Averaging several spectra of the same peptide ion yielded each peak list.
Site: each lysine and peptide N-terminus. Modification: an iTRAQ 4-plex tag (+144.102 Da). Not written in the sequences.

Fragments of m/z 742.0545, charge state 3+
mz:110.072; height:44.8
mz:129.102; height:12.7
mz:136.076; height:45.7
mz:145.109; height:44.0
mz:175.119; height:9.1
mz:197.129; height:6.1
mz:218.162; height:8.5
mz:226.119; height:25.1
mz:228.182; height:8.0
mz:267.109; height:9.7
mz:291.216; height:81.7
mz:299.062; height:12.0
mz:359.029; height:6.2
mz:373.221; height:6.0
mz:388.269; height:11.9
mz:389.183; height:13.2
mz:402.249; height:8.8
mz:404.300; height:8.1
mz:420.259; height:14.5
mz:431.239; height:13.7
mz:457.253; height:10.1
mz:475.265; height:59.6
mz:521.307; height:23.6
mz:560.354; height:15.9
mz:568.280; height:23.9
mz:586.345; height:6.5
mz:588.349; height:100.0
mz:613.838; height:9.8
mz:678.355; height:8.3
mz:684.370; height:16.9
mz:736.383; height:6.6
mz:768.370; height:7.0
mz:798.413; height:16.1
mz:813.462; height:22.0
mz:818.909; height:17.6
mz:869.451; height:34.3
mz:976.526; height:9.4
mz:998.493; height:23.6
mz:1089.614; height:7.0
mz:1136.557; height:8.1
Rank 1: TTQIPQYLHEANYTEK (secure, 99%)
Modified residues: only the fixed ones
Elemental formula: C94[13C]6H154N24[15N]2O31
Calculated monoisotopic mass: 2223.1415 Da
Backbone bonds with an ion: 12 of 15
Interpreted peaks:
mz,ion
110.072,imm H
136.076,imm Y
145.109,whole tag
218.162,a1
226.119,internal-PQ
267.109,internal-HE
291.216,y1
389.183,internal-PQY
402.249,y2-H2O
420.259,y2
457.253,b3-H2O
475.265,b3
521.307,y3
560.354,a4
568.280,y8 2+
588.349,b4
613.838,b9 2+
678.355,b10 2+
684.370,y4
736.383,p-NH3 3+
768.370,internal-PQYLHE
798.413,y5
813.462,b6
818.909,y12 2+
869.451,y6
976.526,b7
998.493,y7
1089.614,b8

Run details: Taxon: Plasmodium falciparum. Which fragmentation method? HCD.